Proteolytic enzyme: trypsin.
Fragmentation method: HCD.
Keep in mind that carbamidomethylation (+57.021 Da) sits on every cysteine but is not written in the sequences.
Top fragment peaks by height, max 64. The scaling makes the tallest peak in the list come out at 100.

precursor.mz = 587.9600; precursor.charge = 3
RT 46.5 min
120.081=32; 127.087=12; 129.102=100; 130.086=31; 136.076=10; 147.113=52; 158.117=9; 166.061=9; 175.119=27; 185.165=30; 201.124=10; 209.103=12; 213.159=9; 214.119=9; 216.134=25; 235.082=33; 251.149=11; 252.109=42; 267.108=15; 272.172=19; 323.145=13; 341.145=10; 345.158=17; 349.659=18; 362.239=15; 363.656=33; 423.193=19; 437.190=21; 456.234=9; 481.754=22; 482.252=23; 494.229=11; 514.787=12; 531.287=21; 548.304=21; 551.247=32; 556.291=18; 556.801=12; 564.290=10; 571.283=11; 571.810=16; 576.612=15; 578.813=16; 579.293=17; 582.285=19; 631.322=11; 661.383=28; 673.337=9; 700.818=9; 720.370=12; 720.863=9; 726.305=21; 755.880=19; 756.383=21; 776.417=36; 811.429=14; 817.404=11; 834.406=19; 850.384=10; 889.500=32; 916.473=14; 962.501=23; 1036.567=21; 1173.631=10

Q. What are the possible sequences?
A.
- NHAHEHFLDLGESKK | 0.99

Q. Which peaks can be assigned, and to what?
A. 129.102 (y1-H2O+) | 147.113 (y1+) | 252.109 (b2+) | 776.417 (y7+) | 363.656 (b6++) | 235.082 (b2-NH3+) | 551.247 (b9++) | 889.500 (y8+) | 120.081 (imm F) | 130.086 (y1-NH3+) | 661.383 (y6+) | 216.134 (int(SK)) | 548.304 (y5+) | 437.190 (b7++) | 1036.567 (y9+) | 726.305 (b6+) | 756.383 (y13++ M+1) | 755.880 (y13++) | 582.285 (parent-NH3+++) | 267.108 (int(HE)) | 362.239 (y3+) | 323.145 (b3+) | 209.103 (int(HA)) | 720.370 (y12++) | 1173.631 (y10+) | 700.818 (b12++)

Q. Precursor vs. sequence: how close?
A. theoretical_mz=587.9604; error=-0.7 ppm.